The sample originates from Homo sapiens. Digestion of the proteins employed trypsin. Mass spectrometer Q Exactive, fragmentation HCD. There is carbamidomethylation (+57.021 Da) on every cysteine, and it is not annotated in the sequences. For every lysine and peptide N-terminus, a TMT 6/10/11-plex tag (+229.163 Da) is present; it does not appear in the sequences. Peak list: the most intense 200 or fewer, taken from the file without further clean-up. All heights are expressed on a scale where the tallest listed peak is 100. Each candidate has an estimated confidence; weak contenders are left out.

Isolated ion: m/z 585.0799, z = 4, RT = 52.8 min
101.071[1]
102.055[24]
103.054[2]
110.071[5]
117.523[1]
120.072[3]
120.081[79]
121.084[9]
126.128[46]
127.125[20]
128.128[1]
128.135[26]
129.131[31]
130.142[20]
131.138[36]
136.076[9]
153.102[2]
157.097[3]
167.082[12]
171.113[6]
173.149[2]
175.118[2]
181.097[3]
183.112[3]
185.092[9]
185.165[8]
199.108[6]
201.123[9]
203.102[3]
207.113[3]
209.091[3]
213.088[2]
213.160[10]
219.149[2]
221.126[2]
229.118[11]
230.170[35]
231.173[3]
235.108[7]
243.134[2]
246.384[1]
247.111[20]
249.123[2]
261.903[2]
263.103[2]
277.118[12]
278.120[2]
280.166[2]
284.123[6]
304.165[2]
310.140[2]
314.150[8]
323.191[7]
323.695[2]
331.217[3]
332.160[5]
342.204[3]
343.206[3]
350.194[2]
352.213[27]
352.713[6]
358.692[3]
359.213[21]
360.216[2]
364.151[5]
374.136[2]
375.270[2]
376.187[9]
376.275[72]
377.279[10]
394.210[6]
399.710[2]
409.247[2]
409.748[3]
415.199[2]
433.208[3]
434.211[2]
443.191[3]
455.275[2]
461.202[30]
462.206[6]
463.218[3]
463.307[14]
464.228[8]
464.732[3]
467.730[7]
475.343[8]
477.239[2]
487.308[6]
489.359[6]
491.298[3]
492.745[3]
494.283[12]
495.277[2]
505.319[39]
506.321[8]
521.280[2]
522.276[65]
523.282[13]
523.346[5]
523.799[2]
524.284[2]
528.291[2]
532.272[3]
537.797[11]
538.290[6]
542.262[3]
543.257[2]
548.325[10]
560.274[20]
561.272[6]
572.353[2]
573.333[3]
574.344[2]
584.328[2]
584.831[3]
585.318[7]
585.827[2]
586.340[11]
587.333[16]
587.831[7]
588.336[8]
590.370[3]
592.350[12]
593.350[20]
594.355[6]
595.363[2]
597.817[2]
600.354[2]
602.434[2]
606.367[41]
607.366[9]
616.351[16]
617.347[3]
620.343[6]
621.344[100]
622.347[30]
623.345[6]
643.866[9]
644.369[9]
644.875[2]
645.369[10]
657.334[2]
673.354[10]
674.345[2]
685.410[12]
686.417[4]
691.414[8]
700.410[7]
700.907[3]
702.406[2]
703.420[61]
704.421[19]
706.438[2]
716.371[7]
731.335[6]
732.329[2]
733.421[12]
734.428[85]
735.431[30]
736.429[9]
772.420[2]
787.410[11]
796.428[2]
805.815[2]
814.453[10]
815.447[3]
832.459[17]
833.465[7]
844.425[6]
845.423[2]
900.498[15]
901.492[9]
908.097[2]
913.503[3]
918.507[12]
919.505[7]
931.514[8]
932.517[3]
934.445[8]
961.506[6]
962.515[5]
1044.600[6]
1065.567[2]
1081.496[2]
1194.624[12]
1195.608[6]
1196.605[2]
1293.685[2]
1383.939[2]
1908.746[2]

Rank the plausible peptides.
EYVLPSFEVIVEPTEK 99%

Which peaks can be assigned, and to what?
b3+: 621.344
b4+: 734.428
immonium F: 120.081
y1+: 376.275
b2+: 522.276
y4+: 703.420
reporter: 126.128
y3+: 606.367
y2+: 505.319
reporter: 131.138
intact tag: 230.170
reporter: 129.131
b4+ isotope: 735.431
b3+ isotope: 622.347
int PSFE: 461.202
y4++: 352.213
reporter: 128.135
immonium E: 102.055
b1+: 359.213
reporter: 130.142
a3+: 593.350
reporter: 127.125
int PSFEV: 560.274
y4+ isotope: 704.421
y5+: 832.459
b6-H2O+: 900.498
b2+ isotope: 523.282
int PS-H2O: 167.082
b8+: 1194.624
int FE: 277.118
b6+: 918.507
a2+: 494.283
y4-H2O+: 685.410
int EV: 229.118
int VL: 213.160
y1+ isotope: 377.279
y5-H2O+: 814.453
int PSFEVI: 673.354
immonium F isotope: 121.084
y3+ isotope: 607.366
int EV-CO: 201.123
int PS: 185.092
immonium Y: 136.076
int FEV: 376.187
b4+ 2nd isotope: 736.429
int VL-CO: 185.165
int PSF-H2O: 314.150
y2+ isotope: 506.321
b6+ isotope: 919.505
int SF: 235.108
y5+ isotope: 833.465
a3+ isotope: 594.355
int PT: 199.108
int PSFE isotope: 462.206
b3+ 2nd isotope: 623.345
int PT-CO: 171.113
y4++ isotope: 352.713
int PSFEV isotope: 561.272
y2-H2O+: 487.308
int PSF: 332.160
int SFE: 364.151
y4-H2O+ isotope: 686.417
int SF-CO: 207.113
int PT-H2O: 181.097
int SFEV: 463.218
intact tag isotope: 231.173
int EVI: 342.204
a1+: 331.217
int PS-CO: 157.097
a4+: 706.438
int FE-CO: 249.123
b9+: 1293.685
b1+ isotope: 360.216
int FE isotope: 278.120
b2+ 2nd isotope: 524.284
a3+ 2nd isotope: 595.363
reporter: 128.128

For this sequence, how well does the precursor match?
The deviation from the calculated m/z of 585.0803 is -0.7 ppm.

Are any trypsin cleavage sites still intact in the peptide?
There are none.